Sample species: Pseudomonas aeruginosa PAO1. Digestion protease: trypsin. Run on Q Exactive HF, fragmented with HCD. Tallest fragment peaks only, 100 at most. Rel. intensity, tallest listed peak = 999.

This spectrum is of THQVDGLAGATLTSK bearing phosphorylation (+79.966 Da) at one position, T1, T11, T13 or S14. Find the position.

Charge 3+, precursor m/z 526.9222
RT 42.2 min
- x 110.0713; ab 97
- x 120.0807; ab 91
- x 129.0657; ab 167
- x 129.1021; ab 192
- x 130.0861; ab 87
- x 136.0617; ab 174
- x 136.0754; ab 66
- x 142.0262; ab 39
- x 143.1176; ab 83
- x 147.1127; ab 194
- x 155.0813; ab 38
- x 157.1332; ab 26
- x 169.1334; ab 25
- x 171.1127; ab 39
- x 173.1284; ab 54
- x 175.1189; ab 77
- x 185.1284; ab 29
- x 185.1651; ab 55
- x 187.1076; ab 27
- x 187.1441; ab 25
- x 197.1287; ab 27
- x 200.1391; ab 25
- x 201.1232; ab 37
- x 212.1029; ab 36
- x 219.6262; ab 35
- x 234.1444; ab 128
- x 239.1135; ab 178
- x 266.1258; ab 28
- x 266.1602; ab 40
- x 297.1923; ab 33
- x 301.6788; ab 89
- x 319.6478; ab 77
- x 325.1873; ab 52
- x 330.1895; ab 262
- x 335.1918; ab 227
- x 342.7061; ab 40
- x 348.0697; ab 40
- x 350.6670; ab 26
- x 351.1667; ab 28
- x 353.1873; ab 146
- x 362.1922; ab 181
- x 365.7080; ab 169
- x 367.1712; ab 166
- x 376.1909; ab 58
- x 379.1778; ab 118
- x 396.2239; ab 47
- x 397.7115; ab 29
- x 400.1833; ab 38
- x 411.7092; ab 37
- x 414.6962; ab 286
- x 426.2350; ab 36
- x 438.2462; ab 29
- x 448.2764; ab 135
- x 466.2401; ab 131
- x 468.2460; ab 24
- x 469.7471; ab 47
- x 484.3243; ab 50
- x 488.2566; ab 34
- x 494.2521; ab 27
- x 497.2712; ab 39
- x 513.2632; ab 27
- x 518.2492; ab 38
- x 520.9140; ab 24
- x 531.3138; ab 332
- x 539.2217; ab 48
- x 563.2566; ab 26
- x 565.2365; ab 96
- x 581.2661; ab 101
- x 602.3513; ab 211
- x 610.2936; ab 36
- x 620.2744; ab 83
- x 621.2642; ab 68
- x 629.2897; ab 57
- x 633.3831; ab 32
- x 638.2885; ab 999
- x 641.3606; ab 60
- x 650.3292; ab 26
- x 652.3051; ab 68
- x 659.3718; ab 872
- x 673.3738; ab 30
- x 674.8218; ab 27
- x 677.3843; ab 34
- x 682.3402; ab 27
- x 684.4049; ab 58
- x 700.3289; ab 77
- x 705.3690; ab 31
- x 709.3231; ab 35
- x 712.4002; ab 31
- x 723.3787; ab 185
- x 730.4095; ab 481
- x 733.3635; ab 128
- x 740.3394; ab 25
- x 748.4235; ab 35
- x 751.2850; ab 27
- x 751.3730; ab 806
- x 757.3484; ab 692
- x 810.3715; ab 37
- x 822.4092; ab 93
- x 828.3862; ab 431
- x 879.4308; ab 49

Modification at T11 explains y3 at 335.1918 and y4 at 448.2764; modification at T13 does not. When tested against y2 at 234.1444, y3 at 335.1918 and y4 at 448.2764, the placement at T11 holds and the placement at S14 does not. Agreement with b6 at 638.2885, b7 at 751.3730 and y7 at 757.3484 is found for T11 but not for T1. Position of the modification: T11. Written out: THQVDGLAGAT(+79.97)LTSK.

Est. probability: 0.99
Peak annotations:
110.0713: Imm-H
129.0657: internal AG
129.1021: y1-H2O
130.0861: y1-NH3
143.1176: internal GL-CO
147.1127: y1
157.1332: internal LA-CO
171.1127: internal GL
185.1284: internal LA
234.1444: y2
239.1135: b2
266.1258: internal HQ
266.1602: y5-H3PO4++
301.6788: y6-H3PO4++
319.6478: b6++
330.1895: y7-H3PO4++
335.1918: y3
350.6670: y6++
365.7080: y8-H3PO4++
367.1712: b3
376.1909: b7++
379.1778: y7++
400.1833: internal QVDG
411.7092: b8++
414.6962: y8++
438.2462: a4
448.2764: y4
466.2401: b4
520.9140: precursor-H2O+++
531.3138: y5-H3PO4
563.2566: b5-H2O
581.2661: b5
602.3513: y6-H3PO4
610.2936: a6
620.2744: b6-H2O
621.2642: b6-NH3
629.2897: y5
638.2885: b6
659.3718: y7-H3PO4
700.3289: y6
723.3787: a7
730.4095: y8-H3PO4
733.3635: b7-H2O
751.3730: b7
757.3484: y7
810.3715: y8-H2O
822.4092: b8
828.3862: y8
879.4308: b9